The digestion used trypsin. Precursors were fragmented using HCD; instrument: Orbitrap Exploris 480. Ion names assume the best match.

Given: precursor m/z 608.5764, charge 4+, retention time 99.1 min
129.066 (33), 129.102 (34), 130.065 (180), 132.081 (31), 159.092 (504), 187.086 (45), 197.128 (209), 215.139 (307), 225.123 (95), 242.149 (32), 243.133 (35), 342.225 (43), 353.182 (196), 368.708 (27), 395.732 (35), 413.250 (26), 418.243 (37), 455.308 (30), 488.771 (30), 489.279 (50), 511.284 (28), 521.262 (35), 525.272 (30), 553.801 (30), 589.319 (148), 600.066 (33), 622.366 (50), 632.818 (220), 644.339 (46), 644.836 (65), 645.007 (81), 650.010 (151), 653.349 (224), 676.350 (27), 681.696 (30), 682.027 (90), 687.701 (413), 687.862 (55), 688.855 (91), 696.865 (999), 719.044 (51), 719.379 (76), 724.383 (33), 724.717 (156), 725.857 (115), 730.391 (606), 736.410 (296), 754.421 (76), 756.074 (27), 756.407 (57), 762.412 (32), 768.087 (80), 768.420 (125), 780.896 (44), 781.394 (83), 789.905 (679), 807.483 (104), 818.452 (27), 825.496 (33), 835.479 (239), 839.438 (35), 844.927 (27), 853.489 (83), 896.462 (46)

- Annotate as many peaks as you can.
  489.28 y7²⁺
553.80 y8²⁺
589.32 y9²⁺
653.35 y10²⁺
696.87 y11²⁺
789.91 y12²⁺
839.44 y13²⁺
896.46 y14²⁺
650.01 y15³⁺
687.70 y16³⁺
730.39 y17³⁺
768.09 y18³⁺
243.13 b2
754.42 b6
853.49 b7
719.38 b17³⁺
129.10 y1-H2O
644.34 y10-H2O²⁺
644.84 y10-NH3²⁺
687.86 y11-H2O²⁺
780.90 y12-H2O²⁺
781.39 y12-NH3²⁺
225.12 b2-H2O
353.18 b3-H2O
622.37 b5-H2O
736.41 b6-H2O
368.71 b6-H2O²⁺
835.48 b7-H2O
418.24 b7-H2O²⁺
511.28 b8-H2O²⁺
215.14 a2
825.50 a7
242.15 internal-LQ
159.09 imm W
768.42 y18³⁺+i

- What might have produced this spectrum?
  ELQLRNVWSQAERELFREK
Posterior probability: 99%

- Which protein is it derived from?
  Uncharacterized protein LOC113495989 isoform X1 (LOC113495989, A0A7E5VRB3), residues 461 to 479.